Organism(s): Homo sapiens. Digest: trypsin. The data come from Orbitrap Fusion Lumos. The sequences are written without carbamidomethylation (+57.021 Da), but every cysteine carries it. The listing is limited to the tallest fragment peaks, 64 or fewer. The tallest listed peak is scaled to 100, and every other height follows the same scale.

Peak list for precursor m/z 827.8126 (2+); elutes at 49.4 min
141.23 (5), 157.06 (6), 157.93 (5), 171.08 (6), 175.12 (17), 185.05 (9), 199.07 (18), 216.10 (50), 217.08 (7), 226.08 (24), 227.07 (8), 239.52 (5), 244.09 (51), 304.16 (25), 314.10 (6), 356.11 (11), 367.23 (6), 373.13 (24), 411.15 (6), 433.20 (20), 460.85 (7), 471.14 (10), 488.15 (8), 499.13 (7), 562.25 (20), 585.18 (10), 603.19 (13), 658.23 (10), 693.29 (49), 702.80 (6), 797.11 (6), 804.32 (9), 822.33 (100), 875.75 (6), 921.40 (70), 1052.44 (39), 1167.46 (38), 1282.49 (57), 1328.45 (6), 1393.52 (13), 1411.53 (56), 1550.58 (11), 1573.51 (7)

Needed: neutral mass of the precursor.
Taking the proton mass 1.00728 off the m/z and then multiplying by 2 gives 1653.611 Da.

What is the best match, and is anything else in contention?
1. NEEDDMVEMEEER	very strong, 99%

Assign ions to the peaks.
y6 (822.33), y7 (921.40), y10 (1282.49), y11 (1411.53), b2 (244.09), a2 (216.10), y5 (693.29), y8 (1052.44), y9 (1167.46), y2 (304.16), b2-H2O (226.08), b3 (373.13), y3 (433.20), y4 (562.25), y1 (175.12), b5 (603.19), y11-H2O (1393.52), b3-NH3 (356.11), b4-NH3 (471.14), b5-H2O (585.18), y6-H2O (804.32), b2-NH3 (227.07)

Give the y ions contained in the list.
y1, y2, y3, y4, y5, y6, y7, y8, y9, y10 and y11.

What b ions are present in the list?
b2, b3 and b5.

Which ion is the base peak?
The ion y6 gives the peak at m/z 822.33; it corresponds to the last 6 residues (EMEEER), charge 1+.